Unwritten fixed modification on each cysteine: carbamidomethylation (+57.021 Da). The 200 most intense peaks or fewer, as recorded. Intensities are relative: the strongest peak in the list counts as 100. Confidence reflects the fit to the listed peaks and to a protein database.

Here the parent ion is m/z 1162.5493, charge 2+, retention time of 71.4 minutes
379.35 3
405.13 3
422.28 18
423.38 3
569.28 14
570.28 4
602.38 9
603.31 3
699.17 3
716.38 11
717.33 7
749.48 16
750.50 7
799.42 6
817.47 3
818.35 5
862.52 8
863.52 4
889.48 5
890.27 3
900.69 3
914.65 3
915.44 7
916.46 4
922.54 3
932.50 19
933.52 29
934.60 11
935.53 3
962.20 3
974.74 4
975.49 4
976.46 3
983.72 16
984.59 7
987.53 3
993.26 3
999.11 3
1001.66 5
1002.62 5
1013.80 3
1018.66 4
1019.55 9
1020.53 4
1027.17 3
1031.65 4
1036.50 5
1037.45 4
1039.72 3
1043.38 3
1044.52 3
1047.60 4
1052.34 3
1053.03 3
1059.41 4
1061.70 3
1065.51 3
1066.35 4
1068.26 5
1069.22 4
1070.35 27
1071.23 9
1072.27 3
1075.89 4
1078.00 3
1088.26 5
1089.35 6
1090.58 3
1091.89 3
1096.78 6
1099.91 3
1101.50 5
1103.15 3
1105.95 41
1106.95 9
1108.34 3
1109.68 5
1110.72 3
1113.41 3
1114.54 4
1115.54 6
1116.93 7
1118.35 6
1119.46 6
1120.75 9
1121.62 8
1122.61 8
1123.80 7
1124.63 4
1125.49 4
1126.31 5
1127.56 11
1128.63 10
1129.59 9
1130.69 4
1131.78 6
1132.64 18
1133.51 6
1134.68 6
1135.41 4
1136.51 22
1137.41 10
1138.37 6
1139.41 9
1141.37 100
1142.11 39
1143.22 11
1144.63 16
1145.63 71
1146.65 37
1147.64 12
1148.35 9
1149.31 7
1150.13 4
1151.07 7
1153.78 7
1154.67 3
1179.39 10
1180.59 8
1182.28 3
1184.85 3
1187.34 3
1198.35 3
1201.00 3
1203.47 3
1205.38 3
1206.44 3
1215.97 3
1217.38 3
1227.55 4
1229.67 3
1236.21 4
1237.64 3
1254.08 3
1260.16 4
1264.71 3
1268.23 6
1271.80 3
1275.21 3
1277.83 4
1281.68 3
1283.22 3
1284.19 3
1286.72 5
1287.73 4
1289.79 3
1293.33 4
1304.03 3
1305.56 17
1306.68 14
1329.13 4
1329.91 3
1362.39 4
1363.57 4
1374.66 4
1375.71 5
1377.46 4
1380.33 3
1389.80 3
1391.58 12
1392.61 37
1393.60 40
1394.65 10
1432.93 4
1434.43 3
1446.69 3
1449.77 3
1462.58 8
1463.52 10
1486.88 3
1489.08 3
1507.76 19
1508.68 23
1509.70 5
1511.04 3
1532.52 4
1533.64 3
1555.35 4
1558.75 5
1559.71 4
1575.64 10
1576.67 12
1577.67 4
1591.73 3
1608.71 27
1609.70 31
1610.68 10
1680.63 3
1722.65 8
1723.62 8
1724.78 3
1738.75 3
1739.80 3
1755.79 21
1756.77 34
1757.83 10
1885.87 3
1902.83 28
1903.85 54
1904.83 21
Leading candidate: [Carbamyl]-AAHVFFTDSCPDALFNELVK [0.65]
Precursor neutral mass: 2323.084 Da
Labelled peaks: 422.28 b4, 423.38 b4 iso1, 569.28 b5, 570.28 b5 iso1, 602.38 y5, 603.31 y5 iso1, 716.38 b6, 749.48 y6, 750.50 y6 iso1, 799.42 b7-H2O, 817.47 b7, 862.52 y7, 863.52 y7 iso1, 932.50 b8, 933.52 y8, 934.60 y8 iso1, 1019.55 b9, 1020.53 b9 iso1, 1105.95 y19++, 1127.56 y10-H2O, 1128.63 y10-H2O iso1, 1145.63 y10, 1146.65 y10 iso1, 1179.39 b10, 1180.59 b10 iso1, 1305.56 y11, 1306.68 y11 iso1, 1374.66 y12-H2O, 1391.58 b12, 1392.61 y12, 1393.60 y12 iso1, 1462.58 b13, 1507.76 y13, 1575.64 b14, 1591.73 y14-NH3, 1608.71 y14, 1609.70 y14 iso1, 1722.65 b15, 1723.62 b15 iso1, 1738.75 y15-NH3, 1739.80 y15-NH3 iso1, 1755.79 y15, 1885.87 y16-NH3, 1902.83 y16

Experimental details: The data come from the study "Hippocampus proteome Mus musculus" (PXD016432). Derived from Mus musculus. Digestion protease: trypsin. Fragmentation by CID; spectra measured on Orbitrap Fusion ETD. MS2 resolution: low (0.5 m/z tolerance).